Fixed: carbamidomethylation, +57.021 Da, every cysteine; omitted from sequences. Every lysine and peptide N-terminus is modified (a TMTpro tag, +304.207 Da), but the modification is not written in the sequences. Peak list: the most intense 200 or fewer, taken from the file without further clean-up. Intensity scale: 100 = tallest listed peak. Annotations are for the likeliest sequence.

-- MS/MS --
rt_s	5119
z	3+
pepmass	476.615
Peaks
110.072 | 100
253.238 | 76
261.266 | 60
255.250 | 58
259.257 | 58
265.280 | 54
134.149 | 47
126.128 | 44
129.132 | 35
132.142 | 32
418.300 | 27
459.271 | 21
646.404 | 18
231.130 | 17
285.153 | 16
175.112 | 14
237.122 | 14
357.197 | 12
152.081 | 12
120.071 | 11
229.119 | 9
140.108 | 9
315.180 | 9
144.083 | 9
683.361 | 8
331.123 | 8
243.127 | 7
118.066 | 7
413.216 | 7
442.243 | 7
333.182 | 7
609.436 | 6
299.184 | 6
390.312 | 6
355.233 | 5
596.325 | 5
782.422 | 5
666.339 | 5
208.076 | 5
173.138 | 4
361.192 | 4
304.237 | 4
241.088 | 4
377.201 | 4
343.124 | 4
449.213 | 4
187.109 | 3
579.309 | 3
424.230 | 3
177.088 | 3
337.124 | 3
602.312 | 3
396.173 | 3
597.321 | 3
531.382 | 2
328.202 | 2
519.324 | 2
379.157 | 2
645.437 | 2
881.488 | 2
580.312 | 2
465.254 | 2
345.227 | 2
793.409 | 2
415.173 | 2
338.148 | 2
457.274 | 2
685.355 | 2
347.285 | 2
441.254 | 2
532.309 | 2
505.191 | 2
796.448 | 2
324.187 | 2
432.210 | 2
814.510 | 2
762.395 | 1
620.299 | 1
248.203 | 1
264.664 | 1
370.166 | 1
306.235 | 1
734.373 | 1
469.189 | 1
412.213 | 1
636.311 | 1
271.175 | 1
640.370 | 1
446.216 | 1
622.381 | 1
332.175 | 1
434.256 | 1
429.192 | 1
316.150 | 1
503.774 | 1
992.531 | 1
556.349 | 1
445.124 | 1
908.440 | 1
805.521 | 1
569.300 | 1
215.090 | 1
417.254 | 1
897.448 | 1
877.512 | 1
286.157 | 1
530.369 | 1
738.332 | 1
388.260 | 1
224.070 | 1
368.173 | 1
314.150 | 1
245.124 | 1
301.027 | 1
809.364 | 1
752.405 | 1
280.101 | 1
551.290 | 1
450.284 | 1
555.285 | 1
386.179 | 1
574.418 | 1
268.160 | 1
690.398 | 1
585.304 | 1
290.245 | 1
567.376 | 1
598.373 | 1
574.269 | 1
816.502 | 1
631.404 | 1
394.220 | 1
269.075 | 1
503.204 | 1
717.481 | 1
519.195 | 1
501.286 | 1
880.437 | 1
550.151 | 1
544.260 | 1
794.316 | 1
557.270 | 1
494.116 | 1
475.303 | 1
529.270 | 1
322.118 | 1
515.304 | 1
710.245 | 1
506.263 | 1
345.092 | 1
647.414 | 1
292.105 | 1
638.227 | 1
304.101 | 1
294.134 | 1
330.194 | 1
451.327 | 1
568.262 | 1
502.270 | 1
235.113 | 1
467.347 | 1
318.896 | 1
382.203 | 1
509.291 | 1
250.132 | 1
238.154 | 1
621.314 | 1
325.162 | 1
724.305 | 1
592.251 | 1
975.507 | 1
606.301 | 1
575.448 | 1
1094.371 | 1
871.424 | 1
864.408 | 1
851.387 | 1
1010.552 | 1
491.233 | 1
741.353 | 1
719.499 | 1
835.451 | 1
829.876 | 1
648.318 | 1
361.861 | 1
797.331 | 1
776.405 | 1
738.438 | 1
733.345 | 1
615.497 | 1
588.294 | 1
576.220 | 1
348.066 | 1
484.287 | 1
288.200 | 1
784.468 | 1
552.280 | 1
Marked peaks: 288.200 is y2 | 345.227 is y3 | 459.271 is y4 | 596.325 is y5 | 683.361 is y6 | 782.422 is y7 | 897.448 is y8 | 1010.552 is y9 | 418.300 is b1 | 531.382 is b2 | 646.404 is b3 | 271.175 is y2-NH3 | 328.202 is y3-NH3 | 441.254 is y4-H2O | 442.243 is y4-NH3 | 579.309 is y5-NH3 | 666.339 is y6-NH3 | 333.182 is y6-H2O^2 | 880.437 is y8-NH3 | 992.531 is y9-H2O | 814.510 is b5-H2O | 285.153 is internal-NGL | 110.072 is H immonium | 126.128 is reporter | 129.132 is reporter | 132.142 is reporter | 134.149 is reporter | 286.157 is internal-NGL M+1 | 580.312 is y5-NH3 M+1
Match: LLDVSHNGLR
Match confidence: near certain, 99%
Chemical formula: C56[13C]7H107N17[15N]2O18
Matched intensity: 38%
Backbone bonds with an ion: 8 of 9
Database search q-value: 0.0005
Protein match: Volume-regulated anion channel subunit LRRC8E (Lrrc8e, G3HRS1)
Position in protein: 679-688
Order not shown by the fragments: L9-R10

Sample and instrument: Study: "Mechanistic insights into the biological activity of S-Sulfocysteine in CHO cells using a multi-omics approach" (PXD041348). Material from Cricetulus griseus was analysed. The sample: run type: fraction series; strain: CHO-K1 GS; material: cells; extract: tryptic peptides, high pH reversed-phase fraction; fraction: fraction 3. The proteins were cleaved with trypsin. Spectra were acquired on timsTOF Pro.